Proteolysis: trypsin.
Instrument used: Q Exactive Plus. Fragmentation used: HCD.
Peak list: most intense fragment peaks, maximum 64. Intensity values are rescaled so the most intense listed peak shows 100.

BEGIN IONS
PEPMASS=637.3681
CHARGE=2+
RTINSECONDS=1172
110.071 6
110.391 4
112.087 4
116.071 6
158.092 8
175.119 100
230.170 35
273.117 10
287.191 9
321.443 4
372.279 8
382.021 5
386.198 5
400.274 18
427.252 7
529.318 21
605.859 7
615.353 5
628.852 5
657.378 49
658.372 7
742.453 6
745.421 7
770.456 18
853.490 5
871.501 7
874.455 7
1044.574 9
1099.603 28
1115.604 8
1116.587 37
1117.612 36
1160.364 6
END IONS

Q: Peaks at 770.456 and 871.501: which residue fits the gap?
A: With a residue mass of 101.048, threonine (T) matches the gap of 101.045.

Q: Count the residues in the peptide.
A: Its length is 9 residues.

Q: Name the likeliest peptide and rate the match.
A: [TMT6plex]-GIEQITLDR
Probability correct: 99%

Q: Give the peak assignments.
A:
| m/z | ion |
|---|---|
| 175.12 | y1 |
| 745.42 | y6 |
| 874.46 | y7 |
| 287.19 | b1 |
| 400.27 | b2 |
| 529.32 | b3 |
| 657.38 | b4 |
| 770.46 | b5 |
| 871.50 | b6 |
| 1099.60 | b8 |
| 158.09 | y1-NH3 |
| 273.12 | y2-NH3 |
| 386.20 | y3-NH3 |
| 853.49 | b6-H2O |
| 372.28 | a2 |
| 628.85 | p-NH3++ |
| 112.09 | immonium R-NH3 |
| 230.17 | whole tag |

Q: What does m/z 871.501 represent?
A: The ion observed at m/z 871.501 is b6. It represents the first 6 residues (GIEQIT), charge 1+.

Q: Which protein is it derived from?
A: Argininosuccinate synthase (argG, A0A5P6NDI9), residues 292 to 300.

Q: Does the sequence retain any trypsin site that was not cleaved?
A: No missed cleavages.

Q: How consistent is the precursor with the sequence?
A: That is an error of -1.9 ppm, since the calculated m/z is 637.3693.